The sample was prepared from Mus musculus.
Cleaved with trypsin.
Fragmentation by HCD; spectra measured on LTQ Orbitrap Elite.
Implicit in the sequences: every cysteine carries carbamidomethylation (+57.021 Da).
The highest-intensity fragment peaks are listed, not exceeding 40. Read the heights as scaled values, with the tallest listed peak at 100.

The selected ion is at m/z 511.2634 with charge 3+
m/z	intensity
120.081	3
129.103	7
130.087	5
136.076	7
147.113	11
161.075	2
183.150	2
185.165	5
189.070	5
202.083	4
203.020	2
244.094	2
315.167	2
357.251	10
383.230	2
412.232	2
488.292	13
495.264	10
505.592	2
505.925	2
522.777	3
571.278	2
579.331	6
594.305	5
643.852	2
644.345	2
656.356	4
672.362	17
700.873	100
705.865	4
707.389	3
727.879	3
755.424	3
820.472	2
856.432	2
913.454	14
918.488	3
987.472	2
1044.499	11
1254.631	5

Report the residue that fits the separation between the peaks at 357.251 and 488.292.
Gap of 131.041 observed, consistent with residue mass 131.040 for methionine (M).

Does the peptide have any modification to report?
No, there is none to report.

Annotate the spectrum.
y1 +K	147.113
y3 +PL	357.251
y4 +M	488.292
y9^2	579.331
y10^2 +E	643.852
y11^2 +G	672.362
y12^2 +G	700.873
b2 +MG	189.070
b9	1044.499
y1-H2O	129.103
y1-NH3	130.087
a2	161.075
precursor-NH3^3	505.592
internal GGE	244.094
precursor-NH3^3 iso1	505.925

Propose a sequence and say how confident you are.
MGGELWRVDMPLK 99%
Probably co-isolated: IVGSTHFPVSVYVMLHQK [z=4] - y3 412.232, y5 656.356, y6 755.424, y7 918.488